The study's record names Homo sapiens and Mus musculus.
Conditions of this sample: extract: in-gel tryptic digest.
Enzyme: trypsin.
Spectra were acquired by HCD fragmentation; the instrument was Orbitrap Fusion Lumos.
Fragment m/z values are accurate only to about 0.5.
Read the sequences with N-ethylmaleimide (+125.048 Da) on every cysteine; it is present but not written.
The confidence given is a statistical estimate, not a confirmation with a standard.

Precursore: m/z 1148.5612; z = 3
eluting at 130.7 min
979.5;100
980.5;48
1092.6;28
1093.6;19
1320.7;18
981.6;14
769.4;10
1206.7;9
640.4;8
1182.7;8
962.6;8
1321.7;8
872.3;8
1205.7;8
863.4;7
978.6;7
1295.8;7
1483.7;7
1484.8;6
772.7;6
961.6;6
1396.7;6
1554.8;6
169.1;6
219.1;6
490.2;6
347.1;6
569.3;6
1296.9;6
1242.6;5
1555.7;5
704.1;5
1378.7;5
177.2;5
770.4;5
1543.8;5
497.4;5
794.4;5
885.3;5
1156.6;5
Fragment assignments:
* 640.4 = y5
* 769.4 = y6
* 979.5 = y8
* 490.2 = y8++
* 1092.6 = y9
* 1205.7 = y10
* 1320.7 = y11
* 1483.7 = y12
* 1554.8 = y13
* 1182.7 = b11
* 1295.8 = b12
* 1396.7 = b13
* 1543.8 = b14
* 961.6 = y8-H2O
* 962.6 = y8-NH3
* 1378.7 = b13-H2O
* 177.2 = a2
* 770.4 = y6 isotope
* 980.5 = y8 isotope
* 1093.6 = y9 isotope
* 1296.9 = b12 isotope
* 1321.7 = y11 isotope
* 1484.8 = y12 isotope
* 1555.7 = y13 isotope
What it could be:
1. GFDPVSTVLHELTFQAM(ox)AYDLLPIENDTYK [strong]
PTMs: oxidation on M17
Chemical formula: C157H235N35O50S
Theoretical neutral mass: 3442.6643 Da
Mass error: -0.7 ppm
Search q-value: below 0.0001
Neutral mass: 3442.662 Da
Residues whose order the peaks leave open: G1-E11, Q15-M17, P23-I24, N26-K30